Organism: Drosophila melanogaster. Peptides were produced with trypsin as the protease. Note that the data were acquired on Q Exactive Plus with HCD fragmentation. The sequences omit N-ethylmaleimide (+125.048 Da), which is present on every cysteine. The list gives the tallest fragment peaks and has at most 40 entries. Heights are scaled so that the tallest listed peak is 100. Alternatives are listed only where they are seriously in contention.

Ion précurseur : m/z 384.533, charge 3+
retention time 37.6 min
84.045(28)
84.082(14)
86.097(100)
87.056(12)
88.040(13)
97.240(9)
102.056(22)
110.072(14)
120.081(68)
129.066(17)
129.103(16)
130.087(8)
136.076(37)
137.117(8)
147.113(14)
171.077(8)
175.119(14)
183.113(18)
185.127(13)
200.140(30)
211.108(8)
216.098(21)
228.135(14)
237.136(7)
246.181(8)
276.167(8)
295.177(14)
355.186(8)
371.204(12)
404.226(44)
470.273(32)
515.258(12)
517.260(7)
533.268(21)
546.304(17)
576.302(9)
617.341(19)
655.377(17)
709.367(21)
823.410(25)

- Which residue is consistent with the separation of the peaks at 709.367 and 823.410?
  The spacing comes out at 114.043. That corresponds to asparagine (N), residue mass 114.043.

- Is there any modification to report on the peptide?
  Nope.

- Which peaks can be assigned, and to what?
  84.082 [imm(K-17)]; 86.097 [imm(L/I)]; 87.056 [imm(N)]; 110.072 [imm(H)]; 129.103 [y1-18]; 130.087 [y1-17]; 136.076 [imm(Y)]; 147.113 [y1]; 216.098 [b2]; 246.181 [y2]; 355.186 [y5^2]; 517.260 [y8-17^2]; 546.304 [y4]; 709.367 [y5]; 823.410 [y6]

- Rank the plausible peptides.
  TNINYYHVK
Estimated confidence: confident
Further peaks fit a co-eluting peptide: VRDVFEGATR, charge 3, m/z 383.87; its peaks: 175.119 [y1]; 276.167 [y2]; 371.204 [b3]; 404.226 [y4]; 470.273 [b4]; 533.268 [y5]; 617.341 [b5]